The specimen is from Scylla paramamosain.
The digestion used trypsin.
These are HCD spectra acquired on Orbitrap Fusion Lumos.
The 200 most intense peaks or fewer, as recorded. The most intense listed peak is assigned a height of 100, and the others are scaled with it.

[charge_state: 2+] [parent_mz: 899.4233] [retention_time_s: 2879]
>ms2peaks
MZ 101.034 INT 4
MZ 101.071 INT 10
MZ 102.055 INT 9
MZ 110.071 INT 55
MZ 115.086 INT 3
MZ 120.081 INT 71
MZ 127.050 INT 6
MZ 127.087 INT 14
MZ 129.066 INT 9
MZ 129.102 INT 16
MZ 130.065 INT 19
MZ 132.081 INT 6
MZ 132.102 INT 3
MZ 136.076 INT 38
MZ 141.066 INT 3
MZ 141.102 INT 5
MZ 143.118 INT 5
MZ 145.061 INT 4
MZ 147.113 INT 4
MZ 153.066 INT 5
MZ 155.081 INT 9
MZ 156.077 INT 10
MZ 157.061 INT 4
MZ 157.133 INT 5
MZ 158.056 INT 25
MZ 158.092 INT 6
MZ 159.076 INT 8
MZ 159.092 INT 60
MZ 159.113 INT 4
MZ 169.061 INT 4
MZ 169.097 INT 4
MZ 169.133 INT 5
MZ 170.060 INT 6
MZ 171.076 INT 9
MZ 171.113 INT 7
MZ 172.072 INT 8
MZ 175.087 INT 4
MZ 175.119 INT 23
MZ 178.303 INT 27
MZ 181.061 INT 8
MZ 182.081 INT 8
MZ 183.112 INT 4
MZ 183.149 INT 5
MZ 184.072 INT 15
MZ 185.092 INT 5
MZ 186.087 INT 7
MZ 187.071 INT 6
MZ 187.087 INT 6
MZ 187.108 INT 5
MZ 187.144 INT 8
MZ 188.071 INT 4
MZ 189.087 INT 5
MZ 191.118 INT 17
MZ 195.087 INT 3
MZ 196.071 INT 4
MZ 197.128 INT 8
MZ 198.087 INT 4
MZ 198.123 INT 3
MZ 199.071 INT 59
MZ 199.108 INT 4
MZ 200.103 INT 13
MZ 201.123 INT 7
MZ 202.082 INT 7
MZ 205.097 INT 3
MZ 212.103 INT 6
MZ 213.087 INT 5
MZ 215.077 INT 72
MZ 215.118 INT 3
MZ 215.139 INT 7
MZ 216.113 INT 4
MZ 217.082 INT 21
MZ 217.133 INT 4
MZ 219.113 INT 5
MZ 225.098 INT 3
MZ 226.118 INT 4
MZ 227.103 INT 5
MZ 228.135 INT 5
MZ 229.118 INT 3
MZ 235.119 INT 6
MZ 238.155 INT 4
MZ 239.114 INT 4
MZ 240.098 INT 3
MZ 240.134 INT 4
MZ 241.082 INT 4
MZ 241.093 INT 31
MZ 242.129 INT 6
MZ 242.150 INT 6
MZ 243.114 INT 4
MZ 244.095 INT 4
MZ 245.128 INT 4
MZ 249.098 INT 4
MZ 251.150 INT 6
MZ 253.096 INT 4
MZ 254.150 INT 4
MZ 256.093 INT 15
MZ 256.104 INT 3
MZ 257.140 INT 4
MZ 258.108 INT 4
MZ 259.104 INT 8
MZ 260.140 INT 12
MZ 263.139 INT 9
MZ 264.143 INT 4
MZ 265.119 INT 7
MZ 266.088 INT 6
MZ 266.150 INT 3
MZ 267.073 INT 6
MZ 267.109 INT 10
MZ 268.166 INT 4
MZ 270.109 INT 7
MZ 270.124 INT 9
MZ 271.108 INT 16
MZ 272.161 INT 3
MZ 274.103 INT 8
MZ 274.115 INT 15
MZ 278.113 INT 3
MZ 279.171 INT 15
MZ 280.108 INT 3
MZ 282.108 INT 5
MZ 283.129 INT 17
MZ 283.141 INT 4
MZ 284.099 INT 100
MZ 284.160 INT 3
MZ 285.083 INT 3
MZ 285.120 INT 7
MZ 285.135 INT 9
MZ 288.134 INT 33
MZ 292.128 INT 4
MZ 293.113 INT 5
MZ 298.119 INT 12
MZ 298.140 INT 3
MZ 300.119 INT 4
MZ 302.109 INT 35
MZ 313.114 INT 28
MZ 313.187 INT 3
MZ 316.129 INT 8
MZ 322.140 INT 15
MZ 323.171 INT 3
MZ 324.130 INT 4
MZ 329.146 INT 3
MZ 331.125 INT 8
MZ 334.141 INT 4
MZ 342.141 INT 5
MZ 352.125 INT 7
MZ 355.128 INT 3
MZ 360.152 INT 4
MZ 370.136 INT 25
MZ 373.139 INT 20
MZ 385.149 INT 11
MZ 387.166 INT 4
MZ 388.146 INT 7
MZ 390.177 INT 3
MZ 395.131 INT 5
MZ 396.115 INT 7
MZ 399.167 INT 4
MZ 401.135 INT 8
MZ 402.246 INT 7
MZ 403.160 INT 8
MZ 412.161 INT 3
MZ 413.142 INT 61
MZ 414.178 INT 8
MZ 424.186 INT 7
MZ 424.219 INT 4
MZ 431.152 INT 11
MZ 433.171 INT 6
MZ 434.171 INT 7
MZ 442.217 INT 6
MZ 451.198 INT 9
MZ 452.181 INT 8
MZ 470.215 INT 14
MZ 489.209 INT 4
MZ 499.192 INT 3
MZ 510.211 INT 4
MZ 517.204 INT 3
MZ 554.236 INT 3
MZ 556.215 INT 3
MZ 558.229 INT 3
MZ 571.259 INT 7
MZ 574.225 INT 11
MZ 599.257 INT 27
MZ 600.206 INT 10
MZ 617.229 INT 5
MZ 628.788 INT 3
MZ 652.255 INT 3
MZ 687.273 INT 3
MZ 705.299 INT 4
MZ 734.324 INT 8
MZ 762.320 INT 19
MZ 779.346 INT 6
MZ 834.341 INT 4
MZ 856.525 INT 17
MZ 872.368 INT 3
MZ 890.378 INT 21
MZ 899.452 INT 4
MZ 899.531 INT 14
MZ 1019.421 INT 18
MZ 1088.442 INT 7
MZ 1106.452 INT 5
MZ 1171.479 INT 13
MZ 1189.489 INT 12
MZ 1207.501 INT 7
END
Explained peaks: {"132.102": "y1+", "279.171": "y2+", "186.087": "b2+", "470.215": "b4+", "599.257": "b5+", "762.320": "b6+", "890.378": "b7+", "1019.421": "b8+", "510.211": "b8++", "1106.452": "b9+", "1207.501": "b10+", "169.061": "b2-NH3+", "316.129": "b3-NH3+", "872.368": "b7-H2O+", "1088.442": "b9-H2O+", "1189.489": "b10-H2O+", "158.092": "a2+", "442.217": "a4+", "571.259": "a5+", "734.324": "a6+", "200.103": "int. GAA", "242.150": "int. IGA", "254.150": "int. TIG-H2O", "272.161": "int. TIG", "313.187": "int. IGAA", "414.178": "int. FHE", "558.229": "int. HEYQ", "101.071": "immonium Q", "102.055": "immonium E", "110.071": "immonium H", "120.081": "immonium F", "136.076": "immonium Y"}
Suggested sequence: GQFHEYQESTIGAAFL (0.90)
Monoisotopic mass: 1796.8370 Da
Explained intensity: 21%
Bond coverage: 10 of 15
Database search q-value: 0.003
Precursor neutral mass: 1796.832 Da
Cleavage: one end was not made by the enzyme
Residues whose order the peaks leave open: G1-Q2, F3-H4, I11-A14